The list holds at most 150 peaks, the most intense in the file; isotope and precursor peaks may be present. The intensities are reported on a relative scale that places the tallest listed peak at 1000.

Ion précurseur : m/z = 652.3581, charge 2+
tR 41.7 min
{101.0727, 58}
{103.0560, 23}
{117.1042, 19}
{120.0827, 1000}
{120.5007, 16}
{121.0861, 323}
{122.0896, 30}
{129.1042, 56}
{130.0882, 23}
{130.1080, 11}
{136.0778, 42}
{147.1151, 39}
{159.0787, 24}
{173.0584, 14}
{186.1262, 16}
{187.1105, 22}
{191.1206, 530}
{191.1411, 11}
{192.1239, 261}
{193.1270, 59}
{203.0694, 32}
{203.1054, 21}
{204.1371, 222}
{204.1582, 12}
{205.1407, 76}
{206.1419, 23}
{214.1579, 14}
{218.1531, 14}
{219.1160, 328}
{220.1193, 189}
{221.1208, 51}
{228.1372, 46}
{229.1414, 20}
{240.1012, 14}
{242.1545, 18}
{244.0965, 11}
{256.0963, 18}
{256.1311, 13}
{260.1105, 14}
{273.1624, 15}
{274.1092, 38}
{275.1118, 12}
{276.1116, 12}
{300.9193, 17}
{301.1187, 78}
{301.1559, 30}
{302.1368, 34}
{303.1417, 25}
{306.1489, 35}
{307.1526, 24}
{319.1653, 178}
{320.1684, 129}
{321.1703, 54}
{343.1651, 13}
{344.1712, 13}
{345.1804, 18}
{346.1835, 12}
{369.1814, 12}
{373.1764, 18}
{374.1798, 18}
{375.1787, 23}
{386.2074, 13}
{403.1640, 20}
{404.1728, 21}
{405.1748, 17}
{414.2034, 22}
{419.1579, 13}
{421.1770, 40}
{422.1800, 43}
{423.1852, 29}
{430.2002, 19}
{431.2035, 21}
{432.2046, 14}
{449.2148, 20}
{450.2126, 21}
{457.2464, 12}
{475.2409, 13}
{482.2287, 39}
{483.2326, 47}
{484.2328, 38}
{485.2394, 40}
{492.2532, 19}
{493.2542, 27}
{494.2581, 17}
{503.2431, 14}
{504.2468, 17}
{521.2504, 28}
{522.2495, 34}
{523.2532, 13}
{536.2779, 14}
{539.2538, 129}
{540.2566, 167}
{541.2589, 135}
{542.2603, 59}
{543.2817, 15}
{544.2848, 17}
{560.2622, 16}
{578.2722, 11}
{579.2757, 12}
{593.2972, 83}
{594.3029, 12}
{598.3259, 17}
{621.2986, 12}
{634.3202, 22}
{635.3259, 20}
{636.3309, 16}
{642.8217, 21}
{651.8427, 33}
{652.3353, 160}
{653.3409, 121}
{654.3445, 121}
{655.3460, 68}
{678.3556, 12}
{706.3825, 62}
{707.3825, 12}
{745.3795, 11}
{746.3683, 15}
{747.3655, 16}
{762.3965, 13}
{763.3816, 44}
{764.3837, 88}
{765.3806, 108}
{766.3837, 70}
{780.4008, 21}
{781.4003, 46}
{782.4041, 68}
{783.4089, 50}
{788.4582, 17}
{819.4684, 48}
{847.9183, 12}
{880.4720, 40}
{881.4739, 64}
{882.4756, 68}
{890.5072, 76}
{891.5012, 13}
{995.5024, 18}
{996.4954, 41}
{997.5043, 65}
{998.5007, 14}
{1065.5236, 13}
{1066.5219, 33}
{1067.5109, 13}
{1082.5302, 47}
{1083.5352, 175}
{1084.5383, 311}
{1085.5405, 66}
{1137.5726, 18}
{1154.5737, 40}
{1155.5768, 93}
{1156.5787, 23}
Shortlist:
- GDQIAIIGSTGSGK, 99%
Monoisotopic mass: 1302.6779 Da | Mass error: +18.2 ppm | Backbone bonds with an ion: 9 of 13 | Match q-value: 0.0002
What each peak is: 101.0727: immonium Q, 129.1042: y1-H2O, 130.0882: y1-NH3, 130.1080: y1-H2O M+1, 147.1151: y1, 173.0584: b2, 186.1262: y2-H2O, 187.1105: y2-NH3, 204.1371: y2, 205.1407: y2 M+1, 206.1419: y2 M+2, 273.1624: y3-H2O, 301.1187: b3, 345.1804: y8-NH3++, 386.2074: a4, 414.2034: b4, 457.2464: a5, 485.2394: b5, 536.2779: y6, 593.2972: y7, 594.3029: y7 M+1, 598.3259: b6, 706.3825: y8, 707.3825: y8 M+1, 819.4684: y9, 890.5072: y10

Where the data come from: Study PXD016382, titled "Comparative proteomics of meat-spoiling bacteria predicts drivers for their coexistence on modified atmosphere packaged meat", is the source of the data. Sample conditions: material: bacterial cells; medium: meat simulation medium; time: exponential growth phase. The protease used was trypsin. Peptides were fragmented with HCD and the spectra were recorded on Q Exactive HF-X.